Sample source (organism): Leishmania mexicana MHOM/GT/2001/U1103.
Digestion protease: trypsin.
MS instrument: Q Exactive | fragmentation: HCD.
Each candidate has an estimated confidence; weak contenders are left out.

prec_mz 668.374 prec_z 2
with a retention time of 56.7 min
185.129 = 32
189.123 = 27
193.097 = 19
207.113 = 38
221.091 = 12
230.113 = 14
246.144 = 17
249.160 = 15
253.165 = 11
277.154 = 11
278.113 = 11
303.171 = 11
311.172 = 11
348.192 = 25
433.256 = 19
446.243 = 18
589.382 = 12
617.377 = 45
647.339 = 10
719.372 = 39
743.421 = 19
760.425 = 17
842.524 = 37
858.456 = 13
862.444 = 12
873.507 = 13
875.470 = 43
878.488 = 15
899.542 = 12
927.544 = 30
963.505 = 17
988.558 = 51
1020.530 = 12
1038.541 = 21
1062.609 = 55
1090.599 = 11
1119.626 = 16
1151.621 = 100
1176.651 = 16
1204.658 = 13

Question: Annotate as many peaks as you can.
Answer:
- 189.123: y2+
- 246.144: y3+
- 719.372: y8+
- 875.470: y9+
- 988.558: y10+
- 1151.621: y11+
- 185.129: b2+
- 348.192: b3+
- 617.377: b5+
- 927.544: b9+
- 1090.599: b10+
- 1204.658: b12+
- 589.382: a5+
- 899.542: a9+
- 1062.609: a10+
- 1176.651: a12+
- 193.097: GY-CO internal
- 221.091: GY internal
- 249.160: IY-CO internal
- 277.154: IY internal
- 278.113: GYG internal
- 311.172: PGVG internal
- 433.256: YLR internal

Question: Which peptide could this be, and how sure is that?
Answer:
1) AIYLRPGVGYGGL [0.99]

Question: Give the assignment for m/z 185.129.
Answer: The signal at m/z 185.129 is annotated b2+: the first 2 residues (AI), charge 1+.

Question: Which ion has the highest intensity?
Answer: The signal at m/z 1151.621 is annotated y11+: the last 11 residues (YLRPGVGYGGL), charge 1+.